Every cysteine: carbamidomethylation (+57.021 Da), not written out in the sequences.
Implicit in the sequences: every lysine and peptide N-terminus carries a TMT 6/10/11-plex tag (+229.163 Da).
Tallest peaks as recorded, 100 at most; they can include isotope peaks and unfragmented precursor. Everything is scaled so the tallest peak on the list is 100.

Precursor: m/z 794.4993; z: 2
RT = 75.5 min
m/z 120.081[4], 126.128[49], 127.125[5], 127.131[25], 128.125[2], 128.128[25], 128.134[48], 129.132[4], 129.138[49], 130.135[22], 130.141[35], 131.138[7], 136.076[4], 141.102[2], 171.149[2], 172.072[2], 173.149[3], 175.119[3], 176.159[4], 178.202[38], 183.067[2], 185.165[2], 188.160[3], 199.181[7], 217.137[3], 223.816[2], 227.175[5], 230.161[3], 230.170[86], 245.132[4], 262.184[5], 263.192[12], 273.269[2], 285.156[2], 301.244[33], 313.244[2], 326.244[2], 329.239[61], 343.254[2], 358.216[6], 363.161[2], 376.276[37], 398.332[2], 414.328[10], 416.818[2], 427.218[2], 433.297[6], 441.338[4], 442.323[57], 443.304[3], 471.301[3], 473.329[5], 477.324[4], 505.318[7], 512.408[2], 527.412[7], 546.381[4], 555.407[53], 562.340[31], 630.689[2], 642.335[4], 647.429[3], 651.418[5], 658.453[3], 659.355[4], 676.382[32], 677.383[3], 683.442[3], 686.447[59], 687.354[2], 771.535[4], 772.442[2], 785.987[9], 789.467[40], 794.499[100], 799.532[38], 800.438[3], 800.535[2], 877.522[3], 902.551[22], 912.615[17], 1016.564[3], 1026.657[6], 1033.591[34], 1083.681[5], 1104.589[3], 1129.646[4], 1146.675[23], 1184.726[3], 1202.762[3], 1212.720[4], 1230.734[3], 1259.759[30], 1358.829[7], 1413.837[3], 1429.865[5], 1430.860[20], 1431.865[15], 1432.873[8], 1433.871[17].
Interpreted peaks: y1 +K (376.276); y2 +E (505.318); y3 +G (562.340); y4 +N (676.382); y5 +L (789.467); y6 +I (902.551); y7 +M (1033.591); y8 +I (1146.675); y9 +I (1259.759); b1 +V (329.239); b2 +I (442.323); b3 +I (555.407); b4 +M (686.447); b5 +I (799.532); b6 +L (912.615); b7 +N (1026.657); b8 +G (1083.681); b9 +E (1212.720); y4-NH3 (659.355); y5-NH3 (772.442); y7-NH3 (1016.564); y8-NH3 (1129.646); a1 (301.244); a2 (414.328); a3 (527.412); a4 (658.453); a5 (771.535); a9 (1184.726); p-NH3(2+) (785.987); p(2+) (794.499); internal-NG (172.072); internal-II-CO (199.181); internal-IM-CO (217.137); internal-II (227.175); internal-IM (245.132); internal-LNG (285.156); internal-IIM (358.216); internal-IIMI (471.301); whole tag (230.170); tag reporter (126.128); tag reporter (127.125); tag reporter (127.131); tag reporter (128.125); tag reporter (128.128); tag reporter (128.134); tag reporter (129.132); tag reporter (129.138); tag reporter (130.135); tag reporter (130.141); tag reporter (131.138); y4 iso1 (677.383); b5 iso1 (800.535)
Peptide matches: {"VIIMILNGEK": "99%"}
Elemental formula: C67[13C]8H132N14[15N]2O18S; Monoisotopic mass: 1586.9835 Da; Error: +0.3 ppm; Intensity explained: 82%; Cleavages seen: 9 of 9; Source protein: Coatomer subunit beta (Copb1, Q9JIF7); Organism: Mus musculus; Residues whose order the peaks leave open: none

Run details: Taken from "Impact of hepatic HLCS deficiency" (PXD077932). Sample organism: Mus musculus. Recorded for this sample: run type: fraction series; material: liver; genotype: Hlcs floxed; time: 24 h fasted; tmt mix: eGFP-injected control and iCre-injected Hlcs liver knockout; fraction: 23. For digestion, trypsin was used. Which instrument and fragmentation? Orbitrap Fusion Lumos and HCD.